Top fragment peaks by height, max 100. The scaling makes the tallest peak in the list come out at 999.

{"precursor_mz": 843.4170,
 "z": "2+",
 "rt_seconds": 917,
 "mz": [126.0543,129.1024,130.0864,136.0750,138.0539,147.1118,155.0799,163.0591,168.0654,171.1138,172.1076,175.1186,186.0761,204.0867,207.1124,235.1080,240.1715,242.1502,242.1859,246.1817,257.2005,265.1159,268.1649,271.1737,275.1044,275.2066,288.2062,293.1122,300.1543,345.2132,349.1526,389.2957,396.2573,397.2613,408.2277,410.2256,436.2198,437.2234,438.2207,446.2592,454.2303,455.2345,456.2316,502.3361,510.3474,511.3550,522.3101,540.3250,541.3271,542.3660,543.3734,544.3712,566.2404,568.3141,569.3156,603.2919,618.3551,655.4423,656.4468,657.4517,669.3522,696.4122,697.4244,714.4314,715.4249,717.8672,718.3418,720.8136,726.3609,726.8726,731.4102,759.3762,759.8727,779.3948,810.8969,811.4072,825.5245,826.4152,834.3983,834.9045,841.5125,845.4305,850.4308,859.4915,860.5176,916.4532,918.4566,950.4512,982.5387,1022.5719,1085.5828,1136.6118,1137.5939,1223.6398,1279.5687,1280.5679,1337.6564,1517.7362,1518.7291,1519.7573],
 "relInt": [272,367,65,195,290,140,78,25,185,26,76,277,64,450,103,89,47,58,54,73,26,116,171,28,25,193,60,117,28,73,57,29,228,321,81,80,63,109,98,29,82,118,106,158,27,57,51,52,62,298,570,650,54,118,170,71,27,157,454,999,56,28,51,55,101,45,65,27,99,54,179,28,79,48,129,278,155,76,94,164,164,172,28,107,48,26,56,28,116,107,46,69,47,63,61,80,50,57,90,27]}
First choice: YANNSNYKNDTIIR 0.99
Mods: none | Chemical formula: C72H112N22O25 | Cleavages seen: 10 of 13 | Residues the ladder does not order: Y1-A2, N9-D10, T11-I12
Identified fragments: y1 +R = 175.1186 | y2 +I = 288.2062 | y4 +TI = 502.3361 | y6 +ND = 731.4102 | y7 +K = 859.4915 | y8 +Y = 1022.5719 | y9 +N = 1136.6118 | y10 +S = 1223.6398 | y11 +N = 1337.6564 | y11(2+) = 669.3522 | y12(2+) +N = 726.3609 | b2 +YA = 235.1080 | b3 +N = 349.1526 | y2-NH3 = 271.1737 | a2 = 207.1124 | precursor-H2O(2+) = 834.3983 | precursor-NH3(2+) = 834.9045 | Imm-Y = 136.0750

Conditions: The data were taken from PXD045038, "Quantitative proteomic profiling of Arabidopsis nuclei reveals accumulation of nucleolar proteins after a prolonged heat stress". Species of origin: Arabidopsis thaliana. Sample details: strain: Col-0; material: seedling nuclei; time: 15-day-old seedlings; medium: MS medium with 1% sucrose; extract: nuclear protein extract. Proteolytic enzyme: trypsin. Spectrometer: Q Exactive Plus.